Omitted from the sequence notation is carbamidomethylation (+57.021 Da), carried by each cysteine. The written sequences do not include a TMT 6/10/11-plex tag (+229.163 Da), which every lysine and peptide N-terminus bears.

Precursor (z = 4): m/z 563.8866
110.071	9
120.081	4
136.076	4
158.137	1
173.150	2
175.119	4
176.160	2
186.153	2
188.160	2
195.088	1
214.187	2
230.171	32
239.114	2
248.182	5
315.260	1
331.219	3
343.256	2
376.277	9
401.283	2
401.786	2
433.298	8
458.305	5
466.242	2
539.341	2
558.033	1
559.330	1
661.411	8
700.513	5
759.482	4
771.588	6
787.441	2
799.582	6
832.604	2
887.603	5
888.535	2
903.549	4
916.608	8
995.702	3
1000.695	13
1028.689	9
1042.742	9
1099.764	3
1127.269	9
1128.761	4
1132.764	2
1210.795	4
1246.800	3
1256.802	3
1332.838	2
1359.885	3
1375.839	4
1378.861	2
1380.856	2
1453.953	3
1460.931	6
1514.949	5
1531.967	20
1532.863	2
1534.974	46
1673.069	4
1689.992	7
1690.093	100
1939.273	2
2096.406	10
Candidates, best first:
1. IKVPVSQPIVKK	probable
Molecular formula: C95[13C]16H194N20[15N]4O23
Monoisotopic mass: 2251.5167 Da
Precursor mass error: +0.3 ppm
Bond coverage: 7 of 11
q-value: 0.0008
Protein match: Isoform 4 of Serine/threonine-protein phosphatase 2A 56 kDa regulatory subunit gamma isoform (PPP2R5C, Q13362-4)
Position in protein: 51-62
Neutral mass: 2251.517 Da
Order taken from the database: P4-V5, S6-Q7, P8-I9, V10-K11
Interpreted peaks: y1 376.277, y3 832.604, y5 1042.742, y9 1453.953, b1 343.256, b2 700.513, b3 799.582, b5 995.702, b7 1210.795, a1 315.260, a3 771.588, tag ion 230.171

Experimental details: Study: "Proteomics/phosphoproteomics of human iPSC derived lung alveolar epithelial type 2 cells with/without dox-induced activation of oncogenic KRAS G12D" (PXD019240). The analysed material came from Homo sapiens. Experimental condition: strain: iPSC line with NKX2-1 GFP and SFTPC tdTomato reporters; material: iPSC-derived alveolar epithelial type 2 cells; genotype: doxycycline-inducible KRAS G12D in AAVS1; extract: whole proteome; tmt mix: doxycycline vs vehicle. Proteolysis: trypsin. The instrument used was Q Exactive HF-X. Multiply charged fragments may be listed at their singly charged m/z, since the data were charge-deconvoluted.